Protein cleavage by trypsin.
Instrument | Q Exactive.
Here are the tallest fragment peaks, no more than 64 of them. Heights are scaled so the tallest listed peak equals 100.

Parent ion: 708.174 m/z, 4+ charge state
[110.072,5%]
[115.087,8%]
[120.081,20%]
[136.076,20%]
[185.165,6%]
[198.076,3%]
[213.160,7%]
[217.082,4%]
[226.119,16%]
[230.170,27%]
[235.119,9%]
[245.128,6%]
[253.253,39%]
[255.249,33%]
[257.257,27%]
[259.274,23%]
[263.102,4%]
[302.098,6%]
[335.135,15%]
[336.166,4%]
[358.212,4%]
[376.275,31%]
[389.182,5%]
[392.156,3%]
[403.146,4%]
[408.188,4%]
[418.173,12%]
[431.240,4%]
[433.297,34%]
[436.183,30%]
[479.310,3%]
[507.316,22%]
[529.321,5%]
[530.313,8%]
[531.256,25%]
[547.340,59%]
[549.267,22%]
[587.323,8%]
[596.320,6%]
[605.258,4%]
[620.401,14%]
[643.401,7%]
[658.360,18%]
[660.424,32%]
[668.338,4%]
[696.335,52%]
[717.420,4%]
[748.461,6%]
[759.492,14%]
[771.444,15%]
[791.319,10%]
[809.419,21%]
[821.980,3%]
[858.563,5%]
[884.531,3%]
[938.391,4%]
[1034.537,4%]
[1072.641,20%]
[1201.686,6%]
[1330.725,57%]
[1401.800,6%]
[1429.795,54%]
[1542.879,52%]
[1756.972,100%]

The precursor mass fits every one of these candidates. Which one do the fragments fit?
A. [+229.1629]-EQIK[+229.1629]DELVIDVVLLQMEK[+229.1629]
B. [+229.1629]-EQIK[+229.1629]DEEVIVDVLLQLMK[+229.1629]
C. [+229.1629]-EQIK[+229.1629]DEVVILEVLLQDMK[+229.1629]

Choice B, [+229.1629]-EQIK[+229.1629]DEEVIVDVLLQLMK[+229.1629]. How many b and y ions match? 4 for A, 11 for B and 5 for C.

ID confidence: 99%
Annotated peaks: tag ion at 230.170; y1 at 376.275; b4²⁺ at 479.310; y2 at 507.316; y3 at 620.401; y4 at 748.461; b5 at 1072.641; b6 at 1201.686; b7 at 1330.725; a8 at 1401.800; b8 at 1429.795; b9 at 1542.879; b11 at 1756.972